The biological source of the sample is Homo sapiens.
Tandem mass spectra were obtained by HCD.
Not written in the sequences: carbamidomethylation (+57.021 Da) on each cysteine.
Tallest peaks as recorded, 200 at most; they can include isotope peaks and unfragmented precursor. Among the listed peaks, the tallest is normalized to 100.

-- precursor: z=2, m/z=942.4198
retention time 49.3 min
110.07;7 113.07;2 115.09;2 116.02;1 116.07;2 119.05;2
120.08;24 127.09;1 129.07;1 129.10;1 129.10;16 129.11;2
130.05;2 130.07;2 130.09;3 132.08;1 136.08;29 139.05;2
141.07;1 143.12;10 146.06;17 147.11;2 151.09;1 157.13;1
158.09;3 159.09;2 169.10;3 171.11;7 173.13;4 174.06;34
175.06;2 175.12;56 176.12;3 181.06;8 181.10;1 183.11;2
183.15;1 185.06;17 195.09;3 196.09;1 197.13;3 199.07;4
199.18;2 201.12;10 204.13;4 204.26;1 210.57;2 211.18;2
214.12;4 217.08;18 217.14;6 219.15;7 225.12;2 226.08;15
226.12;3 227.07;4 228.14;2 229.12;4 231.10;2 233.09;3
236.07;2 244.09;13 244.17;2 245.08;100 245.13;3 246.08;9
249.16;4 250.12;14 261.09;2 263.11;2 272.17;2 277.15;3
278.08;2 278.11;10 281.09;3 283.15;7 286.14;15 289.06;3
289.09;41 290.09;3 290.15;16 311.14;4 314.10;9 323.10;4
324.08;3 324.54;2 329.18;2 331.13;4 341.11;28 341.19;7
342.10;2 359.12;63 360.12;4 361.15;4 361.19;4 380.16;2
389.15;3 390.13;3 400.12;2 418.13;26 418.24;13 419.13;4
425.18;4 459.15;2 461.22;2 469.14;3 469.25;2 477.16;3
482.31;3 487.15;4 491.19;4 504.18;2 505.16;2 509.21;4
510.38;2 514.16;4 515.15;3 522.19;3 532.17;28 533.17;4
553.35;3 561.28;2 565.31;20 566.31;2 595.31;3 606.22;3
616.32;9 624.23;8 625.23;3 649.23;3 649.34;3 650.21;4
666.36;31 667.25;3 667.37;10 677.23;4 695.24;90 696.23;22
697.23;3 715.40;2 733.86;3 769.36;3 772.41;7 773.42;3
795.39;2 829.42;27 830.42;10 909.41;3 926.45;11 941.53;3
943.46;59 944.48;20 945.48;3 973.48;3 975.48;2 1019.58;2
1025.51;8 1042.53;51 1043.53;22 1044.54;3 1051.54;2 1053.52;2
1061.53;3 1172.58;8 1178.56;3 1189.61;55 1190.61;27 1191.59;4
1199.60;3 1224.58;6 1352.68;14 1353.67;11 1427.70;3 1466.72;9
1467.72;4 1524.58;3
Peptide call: [Acetyl]-MDENYFVNYTFKDR, confident, 99%
PTMs: acetylation on the N-terminus
Elemental formula: C85H118N20O27S
Theoretical neutral mass: 1882.8196 Da
Precursor mass error: +2.9 ppm
Matched intensity: 68%
Bond coverage: 12 of 13
Protein's organism: Homo sapiens
Fragment matches:
immonium F	120.08
immonium Y	136.08
a1	146.06
y1-NH3	158.09
b1	174.06
b1 M+1	175.06
y1	175.12
y1 M+1	176.12
int(VN)	214.12
int(DE-CO)	217.08
int(EN-H2O)	226.08
int(DE-H2O)	227.07
int(EN)	244.09
int(DE)	245.08
int(DE) M+1	246.08
int(NY-CO)	250.12
a2	261.09
int(NY)	278.11
int(YF-CO)	283.15
b2	289.09
b2 M+1	290.09
y2	290.15
int(YF)	311.14
int(DEN-H2O)	341.11
int(DEN)	359.12
int(DEN) M+1	360.12
int(FVN)	361.19
a3	390.13
b3-H2O	400.12
b3	418.13
y3	418.24
b3 M+1	419.13
int(NYF)	425.18
a4	504.18
b4-H2O	514.16
b4	532.17
b4 M+1	533.17
y4	565.31
y4 M+1	566.31
y9^2	595.31
y5-NH3	649.34
y5	666.36
y5 M+1	667.37
b5-H2O	677.23
b5	695.24
b5 M+1	696.23
b5 M+2	697.23
y11^2	733.86
y6	829.42
y6 M+1	830.42
y8-NH3	1025.51
y8	1042.53
y8 M+1	1043.53
y8 M+2	1044.54
y9-NH3	1172.58
y9	1189.61
y9 M+1	1190.61
y10	1352.68
y11	1466.72
y11 M+1	1467.72